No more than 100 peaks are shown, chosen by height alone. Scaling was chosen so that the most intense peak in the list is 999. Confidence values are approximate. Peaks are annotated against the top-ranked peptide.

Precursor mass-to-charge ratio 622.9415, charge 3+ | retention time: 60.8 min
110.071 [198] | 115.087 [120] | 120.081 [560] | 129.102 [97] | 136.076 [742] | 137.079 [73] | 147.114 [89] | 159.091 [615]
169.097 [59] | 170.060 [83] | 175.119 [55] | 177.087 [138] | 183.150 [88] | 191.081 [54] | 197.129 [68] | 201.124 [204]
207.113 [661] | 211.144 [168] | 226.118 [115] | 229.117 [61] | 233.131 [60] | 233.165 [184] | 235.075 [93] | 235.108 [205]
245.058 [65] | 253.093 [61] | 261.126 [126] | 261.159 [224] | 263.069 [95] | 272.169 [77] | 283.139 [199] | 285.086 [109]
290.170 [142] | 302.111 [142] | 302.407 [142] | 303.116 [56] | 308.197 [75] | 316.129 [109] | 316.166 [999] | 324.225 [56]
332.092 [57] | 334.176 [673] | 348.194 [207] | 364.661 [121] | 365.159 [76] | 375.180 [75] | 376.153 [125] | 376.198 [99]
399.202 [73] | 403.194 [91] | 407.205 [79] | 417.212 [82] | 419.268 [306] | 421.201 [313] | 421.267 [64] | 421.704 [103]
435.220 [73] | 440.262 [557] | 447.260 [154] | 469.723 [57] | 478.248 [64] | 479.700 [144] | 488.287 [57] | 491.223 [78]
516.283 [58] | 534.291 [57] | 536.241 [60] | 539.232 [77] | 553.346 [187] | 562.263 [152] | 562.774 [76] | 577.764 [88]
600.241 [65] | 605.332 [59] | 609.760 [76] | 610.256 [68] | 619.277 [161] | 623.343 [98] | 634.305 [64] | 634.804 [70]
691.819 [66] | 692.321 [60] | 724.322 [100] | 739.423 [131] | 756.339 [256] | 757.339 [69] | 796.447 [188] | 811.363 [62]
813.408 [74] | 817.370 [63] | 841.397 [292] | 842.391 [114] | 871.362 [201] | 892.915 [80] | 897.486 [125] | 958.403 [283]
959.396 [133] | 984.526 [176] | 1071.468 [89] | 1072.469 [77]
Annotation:
110.071 immonium H
136.076 immonium Y
137.079 immonium Y isotope
159.091 immonium W
175.119 y1
207.113 a2
235.108 b2
376.153 internal DIM[+15.9949]
376.198 y3
479.700 y8++
491.223 y4
536.241 y9++
577.764 y10-CH4SO++
609.760 y10++
610.256 y10++ isotope
619.277 y5
756.339 y6
757.339 y6 isotope
871.362 y7
958.403 y8
1071.468 y9
1072.469 y9 isotope
Ranking: {"AYWDIM[+15.9949]ISN[+0.9840]HQN[+0.9840]SNR": "75%", "AYWDIM[+15.9949]ISN[+0.9840]HQNSN[+0.9840]R": "20%"}

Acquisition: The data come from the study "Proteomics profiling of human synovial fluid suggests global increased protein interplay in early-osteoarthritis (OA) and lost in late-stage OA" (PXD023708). This one is from Homo sapiens. The sample: material: synovial fluid; clinical group: knee osteoarthritis. Digestion enzyme: trypsin. The peptide ions were fragmented by HCD; the mass spectrometer was Q Exactive HF-X.